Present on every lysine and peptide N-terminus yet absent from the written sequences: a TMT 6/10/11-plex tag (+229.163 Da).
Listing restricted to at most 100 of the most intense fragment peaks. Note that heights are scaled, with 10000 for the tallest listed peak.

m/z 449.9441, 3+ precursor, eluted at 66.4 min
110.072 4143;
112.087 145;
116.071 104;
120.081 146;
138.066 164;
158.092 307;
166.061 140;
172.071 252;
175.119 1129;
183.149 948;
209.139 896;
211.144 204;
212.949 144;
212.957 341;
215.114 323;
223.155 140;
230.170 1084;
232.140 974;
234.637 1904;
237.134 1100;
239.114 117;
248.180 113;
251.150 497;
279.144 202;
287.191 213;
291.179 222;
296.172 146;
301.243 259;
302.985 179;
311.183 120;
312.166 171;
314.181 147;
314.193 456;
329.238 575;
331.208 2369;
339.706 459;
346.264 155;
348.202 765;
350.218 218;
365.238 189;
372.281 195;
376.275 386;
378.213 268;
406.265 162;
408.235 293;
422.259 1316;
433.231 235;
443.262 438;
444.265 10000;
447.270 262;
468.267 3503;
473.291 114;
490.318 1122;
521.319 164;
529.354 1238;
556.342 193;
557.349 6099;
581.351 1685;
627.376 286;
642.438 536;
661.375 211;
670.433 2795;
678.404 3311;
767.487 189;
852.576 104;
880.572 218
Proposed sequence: VDLLPLHVGR
ID confidence: high, 99%
Runners-up: none close
Modified residues: only the fixed ones
Elemental formula: C59[13C]4H107N16[15N]O15
Calculated mass: 1346.8237 Da
Precursor error: -9.8 ppm
Backbone bonds with an ion: 9 of 9
Taxon: Equus caballus
Measured neutral mass: 1346.810 Da
Residues the ladder does not order: none
Marked peaks: 110.07: Imm-H; 112.09: Imm-R-NH3; 158.09: y1-NH3+; 175.12: y1+; 183.15: int LP-CO; 209.14: int HV-CO; 211.14: int LP; 215.11: y2-NH3+; 223.16: int LH-CO; 230.17: whole tag; 232.14: y2+; 234.64: y4++; 237.13: int HV; 251.15: int LH; 291.18: y5++; 301.24: a1+; 314.18: y3-NH3+; 329.24: b1+; 331.21: y3+; 339.71: y6++; 348.20: int PLH; 350.22: int LHV; 444.27: b2+; 447.27: int PLHV; 468.27: y4+; 529.35: a3+; 557.35: b3+; 581.35: y5+; 642.44: a4+; 661.38: y6-NH3+; 670.43: b4+; 678.40: y6+; 767.49: b5+; 852.58: a6+; 880.57: b6+

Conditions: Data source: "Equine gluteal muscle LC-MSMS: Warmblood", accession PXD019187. Sample from Equus caballus. Conditions of this sample: strain: Warmblood; material: gluteus medius muscle; mixed groups: myofibrillar myopathy and control horses in one TMT10 set; extract: RIPA buffer protein extract, tryptic peptides. Digest: trypsin. Tandem mass spectra were obtained on Q Exactive HF.